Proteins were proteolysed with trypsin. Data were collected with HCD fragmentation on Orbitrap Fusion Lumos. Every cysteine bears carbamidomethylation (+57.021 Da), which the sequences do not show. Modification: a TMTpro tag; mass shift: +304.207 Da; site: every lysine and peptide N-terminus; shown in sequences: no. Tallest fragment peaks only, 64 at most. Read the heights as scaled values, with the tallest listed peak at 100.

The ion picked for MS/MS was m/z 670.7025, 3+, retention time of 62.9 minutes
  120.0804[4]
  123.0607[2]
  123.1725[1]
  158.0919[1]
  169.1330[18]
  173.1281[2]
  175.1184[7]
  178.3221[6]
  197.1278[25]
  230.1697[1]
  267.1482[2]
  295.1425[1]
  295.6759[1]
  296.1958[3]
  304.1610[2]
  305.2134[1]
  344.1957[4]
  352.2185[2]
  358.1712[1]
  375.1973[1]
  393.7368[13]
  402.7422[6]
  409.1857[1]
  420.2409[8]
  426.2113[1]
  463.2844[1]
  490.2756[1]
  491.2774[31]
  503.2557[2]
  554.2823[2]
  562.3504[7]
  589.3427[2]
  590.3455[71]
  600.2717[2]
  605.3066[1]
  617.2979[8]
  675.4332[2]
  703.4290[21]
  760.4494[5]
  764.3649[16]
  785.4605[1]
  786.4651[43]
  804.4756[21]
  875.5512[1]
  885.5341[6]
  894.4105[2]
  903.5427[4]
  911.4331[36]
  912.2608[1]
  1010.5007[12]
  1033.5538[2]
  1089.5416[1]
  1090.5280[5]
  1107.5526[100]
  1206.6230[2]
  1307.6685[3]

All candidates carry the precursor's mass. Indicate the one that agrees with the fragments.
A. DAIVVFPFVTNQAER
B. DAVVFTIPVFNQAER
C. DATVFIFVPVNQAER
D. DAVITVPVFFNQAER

Answer: D

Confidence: 0.99
Assignments: 120.0804 (imm. F) | 158.0919 (y1-NH3+) | 169.1330 (int VP-CO) | 175.1184 (y1+) | 197.1278 (int VP) | 267.1482 (int FF-CO) | 295.1425 (int FF) | 296.1958 (int VPV) | 304.1610 (y2+) | 305.2134 (tag ion) | 344.1957 (int PVF) | 358.1712 (y3-NH3+) | 375.1973 (y3+) | 409.1857 (int FFN) | 420.2409 (b1+) | 463.2844 (a2+) | 491.2774 (b2+) | 503.2557 (y4+) | 554.2823 (y9++) | 562.3504 (a3+) | 590.3455 (b3+) | 600.2717 (y5-NH3+) | 605.3066 (int PVFFN) | 617.2979 (y5+) | 675.4332 (a4+) | 703.4290 (b4+) | 764.3649 (y6+) | 786.4651 (b5-H2O+) | 804.4756 (b5+) | 875.5512 (a6+) | 885.5341 (b6-H2O+) | 894.4105 (y7-NH3+) | 903.5427 (b6+) | 911.4331 (y7+) | 1010.5007 (y8+) | 1089.5416 (y9-H2O+) | 1090.5280 (y9-NH3+) | 1107.5526 (y9+) | 1206.6230 (y10+) | 1307.6685 (y11+)